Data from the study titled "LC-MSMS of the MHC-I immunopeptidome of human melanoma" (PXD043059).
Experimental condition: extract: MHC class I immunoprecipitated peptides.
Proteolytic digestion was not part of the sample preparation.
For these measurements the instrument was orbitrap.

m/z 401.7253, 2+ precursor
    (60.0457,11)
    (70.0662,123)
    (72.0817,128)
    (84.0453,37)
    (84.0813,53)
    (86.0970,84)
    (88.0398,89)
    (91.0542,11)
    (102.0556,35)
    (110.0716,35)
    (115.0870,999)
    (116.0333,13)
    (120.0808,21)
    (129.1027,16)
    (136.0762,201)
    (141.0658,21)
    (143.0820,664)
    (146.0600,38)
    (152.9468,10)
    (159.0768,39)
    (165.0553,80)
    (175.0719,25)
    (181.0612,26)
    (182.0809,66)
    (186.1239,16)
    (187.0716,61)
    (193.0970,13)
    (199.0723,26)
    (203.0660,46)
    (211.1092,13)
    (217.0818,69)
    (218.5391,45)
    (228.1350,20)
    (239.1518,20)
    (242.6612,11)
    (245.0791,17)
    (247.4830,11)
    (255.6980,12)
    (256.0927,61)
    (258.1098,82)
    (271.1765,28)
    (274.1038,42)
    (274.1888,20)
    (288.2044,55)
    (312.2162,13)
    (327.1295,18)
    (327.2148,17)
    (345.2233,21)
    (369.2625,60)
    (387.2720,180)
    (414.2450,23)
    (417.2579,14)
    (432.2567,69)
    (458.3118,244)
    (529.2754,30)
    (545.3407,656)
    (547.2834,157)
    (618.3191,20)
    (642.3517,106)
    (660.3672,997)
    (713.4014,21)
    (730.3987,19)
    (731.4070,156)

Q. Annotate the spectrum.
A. 60.05 [immonium S], 72.08 [immonium V], 86.10 [immonium L/I], 88.04 [immonium D], 115.09 [a2], 141.07 [int SA-H2O], 143.08 [b2], 159.08 [int SA], 175.07 [int DS-CO], 187.07 [int AD], 203.07 [int DS], 256.09 [int ADS-H2O], 258.11 [b3], 271.18 [y2-NH3], 274.10 [int ADS], 288.20 [y2], 327.13 [b4-H2O], 327.21 [int AVR], 369.26 [y3-H2O], 387.27 [y3], 414.25 [int SAVR], 458.31 [y4], 545.34 [y5], 642.35 [y6-H2O], 660.37 [y6], 713.40 [y7-H2O], 731.41 [y7]

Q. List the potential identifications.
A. AADSAVRL (confident)